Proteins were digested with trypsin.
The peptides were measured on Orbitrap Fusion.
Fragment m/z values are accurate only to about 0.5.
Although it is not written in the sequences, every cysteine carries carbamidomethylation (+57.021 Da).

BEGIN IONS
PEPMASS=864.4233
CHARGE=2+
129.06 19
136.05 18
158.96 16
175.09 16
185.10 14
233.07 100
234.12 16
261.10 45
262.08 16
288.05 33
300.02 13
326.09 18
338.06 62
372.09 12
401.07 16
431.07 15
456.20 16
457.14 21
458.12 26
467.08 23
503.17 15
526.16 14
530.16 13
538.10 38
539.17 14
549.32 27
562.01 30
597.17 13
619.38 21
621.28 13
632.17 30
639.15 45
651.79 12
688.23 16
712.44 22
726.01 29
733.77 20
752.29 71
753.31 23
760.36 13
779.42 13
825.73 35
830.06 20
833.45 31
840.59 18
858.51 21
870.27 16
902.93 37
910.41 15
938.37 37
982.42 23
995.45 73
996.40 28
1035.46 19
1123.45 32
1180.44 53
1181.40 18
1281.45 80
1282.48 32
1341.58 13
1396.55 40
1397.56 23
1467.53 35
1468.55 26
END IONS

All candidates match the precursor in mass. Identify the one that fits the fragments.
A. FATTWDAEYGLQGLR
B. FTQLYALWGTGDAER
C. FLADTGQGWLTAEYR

C, namely FLADTGQGWLTAEYR.

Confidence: high
Labelled peaks: 233.07: a2; 1281.45: y11; 995.45: y8; 752.29: y6; 338.06: y2; 1180.44: y10; 639.15: y5; 261.10: b2; 1396.55: y12; 538.10: y4; 938.37: y7; 1467.53: y13; 1282.48: y11 isotope; 1123.45: y9; 996.40: y8 isotope; 1468.55: y13 isotope; 1397.56: y12 isotope; 753.31: y6 isotope; 467.08: y3; 136.05: Y immonium; 1181.40: y10 isotope; 158.96: W immonium; 175.09: y1; 539.17: y4 isotope; 530.16: b5-H2O; 621.28: y5-H2O